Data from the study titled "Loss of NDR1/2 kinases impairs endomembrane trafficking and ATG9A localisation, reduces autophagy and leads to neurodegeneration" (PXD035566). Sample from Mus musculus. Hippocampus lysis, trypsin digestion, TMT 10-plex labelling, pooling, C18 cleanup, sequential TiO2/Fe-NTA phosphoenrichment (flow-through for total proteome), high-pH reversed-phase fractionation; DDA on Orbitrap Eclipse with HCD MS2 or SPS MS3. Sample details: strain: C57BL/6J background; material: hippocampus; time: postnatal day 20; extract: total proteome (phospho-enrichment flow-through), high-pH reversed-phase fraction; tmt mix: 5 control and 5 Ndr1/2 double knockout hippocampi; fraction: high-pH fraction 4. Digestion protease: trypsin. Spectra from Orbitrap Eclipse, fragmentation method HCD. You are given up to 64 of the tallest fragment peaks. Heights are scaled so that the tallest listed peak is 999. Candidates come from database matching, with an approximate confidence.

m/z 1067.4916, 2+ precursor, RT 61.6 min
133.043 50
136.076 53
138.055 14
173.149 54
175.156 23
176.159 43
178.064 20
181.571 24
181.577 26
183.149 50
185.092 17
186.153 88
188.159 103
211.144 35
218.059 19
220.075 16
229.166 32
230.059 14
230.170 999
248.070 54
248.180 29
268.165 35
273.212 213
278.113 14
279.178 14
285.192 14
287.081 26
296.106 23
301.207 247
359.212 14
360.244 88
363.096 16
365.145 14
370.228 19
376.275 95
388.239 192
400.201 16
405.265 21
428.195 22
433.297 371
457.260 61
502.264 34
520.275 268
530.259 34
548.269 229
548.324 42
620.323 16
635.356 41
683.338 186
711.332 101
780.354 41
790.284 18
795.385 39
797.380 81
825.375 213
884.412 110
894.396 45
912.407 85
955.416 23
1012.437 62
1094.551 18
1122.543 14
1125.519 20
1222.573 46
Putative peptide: [TMT6plex]-ASC[Carbamidomethyl]YNSPLGC[Carbamidomethyl]C[Carbamidomethyl]SDGK[TMT6plex]
Probability correct: 99%
Other contenders: n/a
Elemental formula: C81[13C]8H142N22[15N]2O30S3
Precursor error: -0.4 ppm
Bond coverage: 14 of 14
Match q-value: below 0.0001
From protein: Agrin (Agrn, A2ASQ1)
Stretches of unproven order: none
Matched peaks:
133.043 50 imm. C(cam)
136.076 53 imm. Y
138.055 14 unassigned
173.149 54 unassigned
175.156 23 unassigned
176.159 43 unassigned
178.064 20 unassigned
181.571 24 unassigned
181.577 26 unassigned
183.149 50 int PL-CO
185.092 17 int SP
186.153 88 unassigned
188.159 103 unassigned
211.144 35 int PL
218.059 19 int GC[Carbamidomethyl]
220.075 16 int SC[Carbamidomethyl]-CO
229.166 32 unassigned
230.059 14 int SC[Carbamidomethyl]-H2O
230.170 999 tag ion
248.070 54 int SC[Carbamidomethyl]
248.180 29 unassigned
268.165 35 int PLG
273.212 213 a(1)
278.113 14 int YN
279.178 14 unassigned
285.192 14 unassigned
287.081 26 unassigned
296.106 23 unassigned
301.207 247 b(1)
359.212 14 unassigned
360.244 88 a(2)
363.096 16 int C[Carbamidomethyl]SD
365.145 14 int YNS
370.228 19 b(2)-H2O
376.275 95 y(1)
388.239 192 b(2)
400.201 16 unassigned
405.265 21 unassigned
428.195 22 int PLGC[Carbamidomethyl]
433.297 371 y(2)
457.260 61 unassigned
502.264 34 unassigned
520.275 268 a(3)
530.259 34 b(3)-H2O
548.269 229 b(3)
548.324 42 y(3)
620.323 16 unassigned
635.356 41 y(4)
683.338 186 a(4)
711.332 101 b(4)
780.354 41 unassigned
790.284 18 unassigned
795.385 39 y(5)
797.380 81 a(5)
825.375 213 b(5)
884.412 110 a(6)
894.396 45 b(6)-H2O
912.407 85 b(6)
955.416 23 y(6)
1012.437 62 y(7)
1094.551 18 a(8)
1122.543 14 b(8)
1125.519 20 y(8)
1222.573 46 y(9)